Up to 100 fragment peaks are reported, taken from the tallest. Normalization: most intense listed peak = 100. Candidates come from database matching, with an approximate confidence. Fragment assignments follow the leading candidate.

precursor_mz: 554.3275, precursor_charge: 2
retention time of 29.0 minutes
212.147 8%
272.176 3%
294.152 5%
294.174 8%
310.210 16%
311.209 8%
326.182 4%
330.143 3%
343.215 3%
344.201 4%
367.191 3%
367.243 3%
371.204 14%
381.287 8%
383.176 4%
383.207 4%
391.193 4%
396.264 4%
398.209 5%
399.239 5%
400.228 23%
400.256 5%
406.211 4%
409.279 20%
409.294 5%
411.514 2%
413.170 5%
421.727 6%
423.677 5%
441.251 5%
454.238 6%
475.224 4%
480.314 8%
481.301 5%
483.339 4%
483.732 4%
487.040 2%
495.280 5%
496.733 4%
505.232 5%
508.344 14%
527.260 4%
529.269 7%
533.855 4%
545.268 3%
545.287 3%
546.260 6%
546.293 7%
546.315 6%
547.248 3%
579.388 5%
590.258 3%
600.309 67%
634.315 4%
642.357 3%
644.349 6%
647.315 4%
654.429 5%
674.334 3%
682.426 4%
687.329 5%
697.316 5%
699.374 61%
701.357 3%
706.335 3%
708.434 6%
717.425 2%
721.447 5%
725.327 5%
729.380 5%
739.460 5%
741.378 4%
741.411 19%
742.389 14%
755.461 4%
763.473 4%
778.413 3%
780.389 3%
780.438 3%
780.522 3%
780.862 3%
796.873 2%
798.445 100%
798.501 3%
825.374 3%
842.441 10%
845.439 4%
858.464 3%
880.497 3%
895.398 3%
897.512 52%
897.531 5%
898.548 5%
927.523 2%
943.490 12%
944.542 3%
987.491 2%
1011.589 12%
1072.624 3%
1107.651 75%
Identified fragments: y4 at 400.228, y5 at 529.269, y6 at 600.309, y7 at 699.374, y8 at 798.445, y9 at 897.512, b3 at 310.210, b4 at 409.279, b5 at 508.344, b6 at 579.388, b7 at 708.434, y3-NH3 at 326.182, y4-NH3 at 383.207, y8-H2O at 780.438, y9-NH3 at 880.497, a4 at 381.287, p at 1107.651
First choice: PLVVVAEGPAR
Estimated probability: 99%
Matched intensity: 54%
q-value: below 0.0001
Protein match: PiuB-related membrane protein (CCNA_03616, A0A0H3CDU1)
Order not shown by the fragments: P1-L2, G8-R11

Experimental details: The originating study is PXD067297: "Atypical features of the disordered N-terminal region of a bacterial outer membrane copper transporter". The sample is from Caulobacter vibrioides NA1000. Experimental condition: strain: NA1000; medium: PYE. The digestion used trypsin. Measurements were performed with timsTOF Pro as the instrument.